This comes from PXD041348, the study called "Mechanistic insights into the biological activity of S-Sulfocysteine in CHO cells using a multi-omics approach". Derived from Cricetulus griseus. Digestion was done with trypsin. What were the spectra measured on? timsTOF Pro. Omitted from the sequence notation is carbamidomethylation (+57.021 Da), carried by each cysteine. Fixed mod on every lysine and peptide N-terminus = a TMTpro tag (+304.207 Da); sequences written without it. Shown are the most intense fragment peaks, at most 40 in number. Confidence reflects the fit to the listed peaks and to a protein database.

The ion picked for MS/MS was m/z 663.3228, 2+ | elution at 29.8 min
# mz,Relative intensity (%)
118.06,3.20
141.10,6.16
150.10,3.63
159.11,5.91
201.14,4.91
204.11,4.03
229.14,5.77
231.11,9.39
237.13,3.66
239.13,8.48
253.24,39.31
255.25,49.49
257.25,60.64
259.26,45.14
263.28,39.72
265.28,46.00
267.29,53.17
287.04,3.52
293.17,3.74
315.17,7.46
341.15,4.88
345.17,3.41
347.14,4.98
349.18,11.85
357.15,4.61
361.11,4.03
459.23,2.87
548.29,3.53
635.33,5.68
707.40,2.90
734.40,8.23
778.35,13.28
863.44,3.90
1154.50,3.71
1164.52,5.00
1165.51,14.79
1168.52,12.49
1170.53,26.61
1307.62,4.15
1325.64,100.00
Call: QDSVQCER
P(correct): 90%
Molecular formula: C46[13C]7H89N15[15N]2O20S
Calculated monoisotopic mass: 1324.6366 Da
Share of listed intensity explained: 20%
Protein: Nuclear receptor subfamily 2 group C member 1 (Nr2c1, G3HBK3)
Fragment assignments:
b2+: 548.29
b3+: 635.33
b4+: 734.40
y6+: 778.35
precursor+: 1325.64